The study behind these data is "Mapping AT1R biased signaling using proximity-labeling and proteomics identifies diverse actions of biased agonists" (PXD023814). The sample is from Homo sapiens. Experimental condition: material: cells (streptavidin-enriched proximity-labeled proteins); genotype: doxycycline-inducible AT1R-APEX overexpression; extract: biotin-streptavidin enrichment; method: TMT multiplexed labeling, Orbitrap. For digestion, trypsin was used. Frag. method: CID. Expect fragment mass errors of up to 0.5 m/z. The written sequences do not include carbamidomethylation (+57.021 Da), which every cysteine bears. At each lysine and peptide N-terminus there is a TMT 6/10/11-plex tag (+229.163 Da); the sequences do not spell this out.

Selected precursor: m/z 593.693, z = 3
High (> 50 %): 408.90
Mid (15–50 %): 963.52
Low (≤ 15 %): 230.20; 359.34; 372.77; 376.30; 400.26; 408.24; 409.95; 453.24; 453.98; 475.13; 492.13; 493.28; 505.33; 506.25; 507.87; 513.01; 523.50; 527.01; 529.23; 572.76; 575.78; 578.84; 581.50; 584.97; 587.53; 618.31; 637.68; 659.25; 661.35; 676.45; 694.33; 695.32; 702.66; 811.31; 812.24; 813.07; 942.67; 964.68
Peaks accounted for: y1 +K 376.30, y2 +E 505.33, y3 +L 618.31, y6 +PTF 963.52, b1 +K 587.53, b3 2+ +ND 408.90, b5 2+ +PT 507.87, b6 2+ +F 581.50, b8 2+ +LE 702.66, y1-NH3 359.34, b8-NH3 2+ 694.33, y6 iso1 964.68
Suggested sequence: KNDPTFLEK 99%
Modified residues: only the fixed ones; Calculated monoisotopic mass: 1778.0547 Da; Intensity explained: 62%; Backbone bonds with an ion: 6 of 8; Source protein: MARVEL domain-containing protein 2 (MARVELD2, Q8N4S9); Residues: 517-525; Taxon: Homo sapiens; Order not shown by the fragments: N2-D3, P4-T5